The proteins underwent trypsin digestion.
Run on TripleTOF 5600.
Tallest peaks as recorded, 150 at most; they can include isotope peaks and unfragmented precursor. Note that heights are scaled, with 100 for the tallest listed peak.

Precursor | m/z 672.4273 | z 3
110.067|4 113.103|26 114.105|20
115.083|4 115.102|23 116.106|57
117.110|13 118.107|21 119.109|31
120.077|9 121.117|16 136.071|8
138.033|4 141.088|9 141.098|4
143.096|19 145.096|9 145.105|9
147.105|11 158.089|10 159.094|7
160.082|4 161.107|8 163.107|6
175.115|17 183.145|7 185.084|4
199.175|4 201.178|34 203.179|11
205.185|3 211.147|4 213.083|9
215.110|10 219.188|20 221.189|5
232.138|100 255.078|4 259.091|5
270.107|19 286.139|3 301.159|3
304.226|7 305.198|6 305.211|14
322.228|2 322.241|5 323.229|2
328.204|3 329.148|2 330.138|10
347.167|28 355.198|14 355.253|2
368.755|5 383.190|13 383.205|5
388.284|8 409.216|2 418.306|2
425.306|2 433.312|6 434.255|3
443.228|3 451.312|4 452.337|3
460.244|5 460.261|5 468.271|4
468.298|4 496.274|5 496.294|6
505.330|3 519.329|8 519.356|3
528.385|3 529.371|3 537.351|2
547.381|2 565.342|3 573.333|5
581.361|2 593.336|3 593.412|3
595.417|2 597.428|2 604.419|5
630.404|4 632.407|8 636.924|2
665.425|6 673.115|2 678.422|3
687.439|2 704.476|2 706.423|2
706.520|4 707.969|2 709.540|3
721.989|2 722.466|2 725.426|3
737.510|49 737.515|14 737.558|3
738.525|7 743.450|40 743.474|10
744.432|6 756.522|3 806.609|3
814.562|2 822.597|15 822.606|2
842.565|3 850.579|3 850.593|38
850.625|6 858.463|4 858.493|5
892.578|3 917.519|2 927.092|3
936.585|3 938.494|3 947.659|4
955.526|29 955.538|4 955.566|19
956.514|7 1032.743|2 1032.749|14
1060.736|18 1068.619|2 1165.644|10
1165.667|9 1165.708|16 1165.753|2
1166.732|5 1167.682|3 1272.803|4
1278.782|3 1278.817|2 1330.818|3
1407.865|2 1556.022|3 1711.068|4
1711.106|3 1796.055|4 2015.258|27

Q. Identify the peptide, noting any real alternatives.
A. {"(+304.21)-K(+304.21)LPLPDGILIN(+0.98)GR": "high"}

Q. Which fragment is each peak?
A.
| m/z | ion |
|---|---|
| 232.138 | y2 |
| 347.167 | y3 |
| 460.244 | y4 |
| 573.333 | y5 |
| 743.450 | y7 |
| 858.463 | y8 |
| 955.526 | y9 |
| 1068.619 | y10 |
| 1165.667 | y11 |
| 737.515 | b1 |
| 850.593 | b2 |
| 947.659 | b3 |
| 1060.736 | b4 |
| 1272.803 | b6 |
| 636.924 | b6++ |
| 665.425 | b7++ |
| 1556.022 | b9 |
| 892.578 | b11++ |
| 215.110 | y2-NH3 |
| 330.138 | y3-NH3 |
| 443.228 | y4-NH3 |
| 938.494 | y9-NH3 |
| 822.597 | a2 |
| 1032.743 | a4 |
| 2015.258 | precursor |
| 270.107 | int PDG |
| 286.139 | int DGI |
| 305.211 | tag ion |
| 113.103 | reporter |
| 114.105 | reporter |
| 115.102 | reporter |
| 116.106 | reporter |
| 117.110 | reporter |
| 118.107 | reporter |
| 119.109 | reporter |
| 121.117 | reporter |
| 738.525 | b1 iso1 |